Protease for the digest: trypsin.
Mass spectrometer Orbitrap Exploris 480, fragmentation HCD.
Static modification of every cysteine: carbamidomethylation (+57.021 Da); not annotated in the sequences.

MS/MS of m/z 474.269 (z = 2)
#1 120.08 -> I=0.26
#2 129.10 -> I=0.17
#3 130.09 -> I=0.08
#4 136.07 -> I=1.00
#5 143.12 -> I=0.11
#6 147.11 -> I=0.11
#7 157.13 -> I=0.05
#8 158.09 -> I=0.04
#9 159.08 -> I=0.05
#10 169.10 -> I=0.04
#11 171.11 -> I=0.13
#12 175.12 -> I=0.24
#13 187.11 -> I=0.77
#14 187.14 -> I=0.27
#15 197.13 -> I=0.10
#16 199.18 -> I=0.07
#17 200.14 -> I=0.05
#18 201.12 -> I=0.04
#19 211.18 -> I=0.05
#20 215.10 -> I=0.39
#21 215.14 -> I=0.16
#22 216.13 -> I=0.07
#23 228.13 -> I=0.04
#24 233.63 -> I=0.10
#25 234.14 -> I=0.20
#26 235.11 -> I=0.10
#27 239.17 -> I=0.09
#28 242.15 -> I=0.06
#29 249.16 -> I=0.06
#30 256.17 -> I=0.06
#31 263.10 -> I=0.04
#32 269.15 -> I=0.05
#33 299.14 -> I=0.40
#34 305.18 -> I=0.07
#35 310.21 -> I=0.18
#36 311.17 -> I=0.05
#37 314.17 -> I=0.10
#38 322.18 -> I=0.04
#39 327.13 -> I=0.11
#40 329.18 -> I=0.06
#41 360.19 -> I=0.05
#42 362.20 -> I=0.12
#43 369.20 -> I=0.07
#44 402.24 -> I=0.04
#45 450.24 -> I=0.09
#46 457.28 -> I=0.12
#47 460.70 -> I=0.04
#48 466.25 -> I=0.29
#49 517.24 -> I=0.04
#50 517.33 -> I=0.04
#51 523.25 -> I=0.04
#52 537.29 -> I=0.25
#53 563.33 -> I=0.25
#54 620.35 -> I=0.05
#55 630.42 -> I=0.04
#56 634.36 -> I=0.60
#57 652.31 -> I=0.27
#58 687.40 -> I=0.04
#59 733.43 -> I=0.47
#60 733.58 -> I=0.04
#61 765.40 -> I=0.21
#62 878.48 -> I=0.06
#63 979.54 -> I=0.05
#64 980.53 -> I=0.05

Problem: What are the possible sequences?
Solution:
1) DVVALQFR (prob. 0.99)

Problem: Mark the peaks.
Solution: imm F (120.08), y1-NH3+ (158.09), y1+ (175.12), a2+ (187.11), b2+ (215.10), b3+ (314.17), y2+ (322.18), y3+ (450.24), y4+ (563.33), y5+ (634.36), y6+ (733.43)

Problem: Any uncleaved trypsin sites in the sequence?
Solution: None present.

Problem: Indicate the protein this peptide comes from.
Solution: CCDC93 N-terminal domain-containing protein (C16A11.2, H2KYD0), residues 390 to 397.